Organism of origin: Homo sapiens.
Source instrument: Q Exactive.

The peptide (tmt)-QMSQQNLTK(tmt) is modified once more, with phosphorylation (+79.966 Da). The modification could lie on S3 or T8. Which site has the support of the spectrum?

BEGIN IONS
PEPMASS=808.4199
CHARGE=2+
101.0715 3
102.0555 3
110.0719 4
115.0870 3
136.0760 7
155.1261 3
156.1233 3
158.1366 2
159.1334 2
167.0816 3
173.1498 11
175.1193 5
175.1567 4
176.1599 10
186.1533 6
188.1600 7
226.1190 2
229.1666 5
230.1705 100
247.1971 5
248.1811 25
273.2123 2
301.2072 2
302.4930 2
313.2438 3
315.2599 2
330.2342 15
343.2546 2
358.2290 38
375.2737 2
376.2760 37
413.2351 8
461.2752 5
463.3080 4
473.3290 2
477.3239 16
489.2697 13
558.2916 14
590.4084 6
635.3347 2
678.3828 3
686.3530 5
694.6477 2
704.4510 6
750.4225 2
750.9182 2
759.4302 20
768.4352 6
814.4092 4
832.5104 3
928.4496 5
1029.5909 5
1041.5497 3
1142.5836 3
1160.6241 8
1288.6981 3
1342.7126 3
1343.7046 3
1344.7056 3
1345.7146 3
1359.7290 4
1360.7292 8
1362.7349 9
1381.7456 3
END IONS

It sits on S3: (tmt)-QMS(ph)QQNLTK(tmt). Checked against y(2) at 477.3239, y(3) at 590.4084 and y(4) at 704.4510: S3 fits, no fit for T8.

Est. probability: 0.99
Marked peaks:
| m/z | ion |
|---|---|
| 101.0715 | imm. Q |
| 230.1705 | cleaved tag |
| 330.2342 | a(1) |
| 358.2290 | b(1) |
| 376.2760 | y(1) |
| 461.2752 | a(2) |
| 477.3239 | y(2) |
| 489.2697 | b(2) |
| 558.2916 | b(3)-H3PO4 |
| 590.4084 | y(3) |
| 686.3530 | b(4)-H3PO4 |
| 704.4510 | y(4) |
| 759.4302 | prec-H3PO4(2+) |
| 814.4092 | b(5)-H3PO4 |
| 832.5104 | y(5) |
| 928.4496 | b(6)-H3PO4 |
| 1029.5909 | y(7)-H3PO4 |
| 1142.5836 | b(8)-H3PO4 |
| 1160.6241 | y(8)-H3PO4 |